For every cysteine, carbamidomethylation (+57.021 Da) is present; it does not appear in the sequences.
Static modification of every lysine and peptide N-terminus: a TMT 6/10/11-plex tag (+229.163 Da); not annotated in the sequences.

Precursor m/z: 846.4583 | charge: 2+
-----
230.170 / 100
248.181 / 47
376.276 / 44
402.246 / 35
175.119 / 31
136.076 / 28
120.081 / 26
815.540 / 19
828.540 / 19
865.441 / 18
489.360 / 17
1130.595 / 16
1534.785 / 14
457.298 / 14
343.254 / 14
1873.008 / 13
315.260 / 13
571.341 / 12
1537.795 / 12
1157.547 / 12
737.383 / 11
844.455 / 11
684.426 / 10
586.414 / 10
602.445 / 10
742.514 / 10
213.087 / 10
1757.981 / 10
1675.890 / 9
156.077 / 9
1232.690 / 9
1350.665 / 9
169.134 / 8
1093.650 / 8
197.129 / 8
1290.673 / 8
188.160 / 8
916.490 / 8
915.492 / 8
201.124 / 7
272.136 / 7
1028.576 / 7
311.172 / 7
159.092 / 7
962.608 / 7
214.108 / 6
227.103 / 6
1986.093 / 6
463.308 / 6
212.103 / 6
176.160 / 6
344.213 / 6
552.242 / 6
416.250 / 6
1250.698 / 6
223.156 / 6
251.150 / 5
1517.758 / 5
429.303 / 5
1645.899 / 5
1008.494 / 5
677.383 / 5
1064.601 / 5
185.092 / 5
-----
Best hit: LNNLCAIFDINR
Probability: 99%
Also possible: none
Modifications: only the fixed ones
Theoretical neutral mass: 1690.9028 Da
Mass error: -0.4 ppm
Backbone bonds with an ion: 9 of 11
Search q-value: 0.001
Observed mass: 1690.902 Da
Order not shown by the fragments: F8-D9, I10-N11
Identified fragments: 120.081 immonium F | 175.119 y1 | 230.170 whole tag | 272.136 y2-NH3 | 315.260 a1 | 343.254 b1 | 402.246 y3 | 429.303 a2 | 457.298 b2 | 571.341 b3 | 684.426 b4 | 844.455 b5 | 915.492 b6 | 916.490 b6 isotope | 1008.494 y8 | 1028.576 b7 | 1290.673 b9

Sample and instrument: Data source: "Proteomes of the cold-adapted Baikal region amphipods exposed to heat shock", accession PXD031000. The protein sample was treated with trypsin for digestion. Instrument used: Q Exactive. Peaks come from MaxQuant's processed lists, in which most multiply charged fragments are given as 1+.